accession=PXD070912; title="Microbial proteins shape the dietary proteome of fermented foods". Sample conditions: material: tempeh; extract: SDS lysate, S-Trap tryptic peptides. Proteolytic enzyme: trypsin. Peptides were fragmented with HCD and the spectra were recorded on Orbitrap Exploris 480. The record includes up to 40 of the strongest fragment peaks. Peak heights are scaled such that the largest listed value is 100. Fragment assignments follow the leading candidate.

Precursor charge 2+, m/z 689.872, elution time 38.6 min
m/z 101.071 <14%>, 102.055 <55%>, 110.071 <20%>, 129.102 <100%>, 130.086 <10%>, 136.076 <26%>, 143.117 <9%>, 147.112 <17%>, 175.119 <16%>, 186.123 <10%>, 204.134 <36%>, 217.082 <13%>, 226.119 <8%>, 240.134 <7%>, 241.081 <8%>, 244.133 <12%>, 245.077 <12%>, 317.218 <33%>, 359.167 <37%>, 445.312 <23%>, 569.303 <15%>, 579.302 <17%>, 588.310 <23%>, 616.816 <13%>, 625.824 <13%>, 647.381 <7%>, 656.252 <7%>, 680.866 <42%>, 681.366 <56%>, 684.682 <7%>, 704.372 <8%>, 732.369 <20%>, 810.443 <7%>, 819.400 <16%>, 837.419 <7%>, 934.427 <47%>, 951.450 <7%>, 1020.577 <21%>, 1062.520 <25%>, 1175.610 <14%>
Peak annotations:
- y1-H2O, 129.102
- precursor-NH3²⁺, 681.366
- b8, 934.427
- precursor-H2O²⁺, 680.866
- b3, 359.167
- y2, 204.134
- y3, 317.218
- immonium Y, 136.076
- b9, 1062.520
- y4, 445.312
- b10²⁺, 588.310
- y9, 1020.577
- b6, 732.369
- b10-H2O²⁺, 579.302
- y1, 147.112
- b7, 819.400
- b5, 569.303
- b10, 1175.610
- b11²⁺, 616.816
- y1-NH3, 130.086
- y2-H2O, 186.123
- a6, 704.372
- y6, 647.381
- y7, 810.443
Shortlist: {"SRDPIYSN(+0.98)KLGK": "99%"}
Theoretical neutral mass: 1377.7252 Da; Explained intensity: 74%; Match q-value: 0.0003; Neutral mass: 1377.729 Da